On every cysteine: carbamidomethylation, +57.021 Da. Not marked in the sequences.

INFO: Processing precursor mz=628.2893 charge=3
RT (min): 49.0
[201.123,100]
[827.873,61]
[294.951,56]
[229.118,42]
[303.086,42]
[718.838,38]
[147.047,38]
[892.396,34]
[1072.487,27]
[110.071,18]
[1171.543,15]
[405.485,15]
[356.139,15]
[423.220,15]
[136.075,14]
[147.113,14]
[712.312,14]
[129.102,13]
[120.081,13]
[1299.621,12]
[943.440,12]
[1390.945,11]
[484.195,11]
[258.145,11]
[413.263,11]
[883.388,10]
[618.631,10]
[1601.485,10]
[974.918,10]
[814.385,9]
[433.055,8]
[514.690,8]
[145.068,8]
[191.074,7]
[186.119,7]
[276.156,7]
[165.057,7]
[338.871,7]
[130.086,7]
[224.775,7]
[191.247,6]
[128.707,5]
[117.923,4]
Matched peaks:
m/z 147.113: y1
m/z 276.156: y2
m/z 423.220: y3
m/z 814.385: y6
m/z 943.440: y7
m/z 1072.487: y8
m/z 1171.543: y9
m/z 1299.621: y10
m/z 718.838: y11++
m/z 827.873: y13++
m/z 892.396: y14++
m/z 229.118: b2
m/z 712.312: b6
m/z 129.102: y1-H2O
m/z 130.086: y1-NH3
m/z 258.145: y2-H2O
m/z 883.388: y14-H2O++
m/z 201.123: a2
m/z 356.139: int(SMH)
m/z 484.195: int(SMHQ)
m/z 110.071: imm. H
m/z 120.081: imm. F
m/z 136.075: imm. Y
Putative peptide: VESMHQVEEDYLFEK [0.99]
PTMs: none
Chemical formula: C83H123N19O29S
Calculated monoisotopic mass: 1881.8455 Da
Share of listed intensity explained: 65%
Protein: tRNA (32-2'-O)-methyltransferase regulator THADA (THADA, Q6YHU6)
Position in protein: 1817-1831
Taxon: Homo sapiens

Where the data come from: Species of origin: Homo sapiens. How were the ions fragmented? By HCD.